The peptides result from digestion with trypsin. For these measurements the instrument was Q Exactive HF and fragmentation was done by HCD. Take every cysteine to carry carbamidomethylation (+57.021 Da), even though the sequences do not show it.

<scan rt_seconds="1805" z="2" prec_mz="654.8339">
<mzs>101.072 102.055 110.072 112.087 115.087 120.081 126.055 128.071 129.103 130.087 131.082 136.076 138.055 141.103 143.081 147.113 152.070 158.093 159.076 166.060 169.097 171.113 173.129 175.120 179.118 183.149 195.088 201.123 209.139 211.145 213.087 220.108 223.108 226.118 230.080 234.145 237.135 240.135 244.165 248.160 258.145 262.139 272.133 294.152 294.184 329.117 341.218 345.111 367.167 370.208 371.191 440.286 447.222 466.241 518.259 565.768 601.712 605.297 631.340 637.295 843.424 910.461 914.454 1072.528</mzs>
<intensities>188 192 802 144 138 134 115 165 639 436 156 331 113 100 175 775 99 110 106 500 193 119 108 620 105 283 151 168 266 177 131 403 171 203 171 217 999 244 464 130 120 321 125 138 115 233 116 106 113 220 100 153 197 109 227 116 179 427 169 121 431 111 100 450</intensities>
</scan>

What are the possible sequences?
VHGTAPDIAGQDK
Assignment confidence: 99%

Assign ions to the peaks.
immonium Q: 101.072
immonium H: 110.072
y1-H2O: 129.103
y1-NH3: 130.087
y1: 147.113
a2: 209.139
b2: 237.135
y2: 262.139
b3: 294.152
internal IAGQ: 370.208
y4: 447.222
b5: 466.241
y5: 518.259
y12 2+: 605.297
y6: 631.340
y8: 843.424
y9: 914.454
y11: 1072.528